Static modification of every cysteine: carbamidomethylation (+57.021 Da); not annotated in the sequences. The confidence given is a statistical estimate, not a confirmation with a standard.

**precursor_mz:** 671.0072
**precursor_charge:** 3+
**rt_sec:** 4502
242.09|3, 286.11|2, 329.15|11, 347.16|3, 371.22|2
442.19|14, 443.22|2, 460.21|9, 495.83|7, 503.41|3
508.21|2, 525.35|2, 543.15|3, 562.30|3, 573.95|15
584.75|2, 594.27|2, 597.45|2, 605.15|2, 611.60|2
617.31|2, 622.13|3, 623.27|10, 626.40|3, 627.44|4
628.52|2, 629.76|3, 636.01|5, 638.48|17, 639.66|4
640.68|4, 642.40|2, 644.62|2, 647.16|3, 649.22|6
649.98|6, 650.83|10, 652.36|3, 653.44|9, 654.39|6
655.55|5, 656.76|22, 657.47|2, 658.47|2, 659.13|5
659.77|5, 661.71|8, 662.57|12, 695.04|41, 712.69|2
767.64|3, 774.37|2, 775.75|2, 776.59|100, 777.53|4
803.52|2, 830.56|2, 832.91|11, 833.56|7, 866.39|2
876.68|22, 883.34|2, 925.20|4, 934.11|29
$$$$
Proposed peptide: [Carbamyl]-TDSLYIEGVSERDVRTK
Estimated confidence: 90%
Modified residues: carbamylation on the N-terminus | Calculated monoisotopic mass: 2010.0018 Da | Intensity explained: 61% | Backbone bonds with an ion: 10 of 16 | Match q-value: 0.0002 | Protein match: DNA-directed RNA polymerase subunit epsilon (rpoY, O31718) | Protein positions: 20-36 | Protein's organism: Bacillus subtilis | Neutral mass: 2010.000 Da | Stretches of unproven order: G8-V9, S10-E11, R12-D13, V14-K17
Explained peaks: [(503.41, "y4"), (774.37, "y6"), (495.83, "y8++"), (573.95, "y10++"), (638.48, "y11++"), (695.04, "y12++"), (776.59, "y13++"), (832.91, "y14++"), (876.68, "y15++"), (934.11, "y16++"), (347.16, "b3"), (460.21, "b4"), (623.27, "b5"), (242.09, "b2-H2O"), (329.15, "b3-H2O"), (442.19, "b4-H2O"), (443.22, "b4-H2O M+1")]

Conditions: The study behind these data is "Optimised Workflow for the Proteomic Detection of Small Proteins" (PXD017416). The material is from Bacillus subtilis subsp. subtilis str. 168. Sample details: strain: 168 trp+; material: cells; extract: Lys-C digest; method: LTQ Orbitrap Elite, CID. These are CID spectra. The fragment scans are low resolution (about ±0.5 m/z).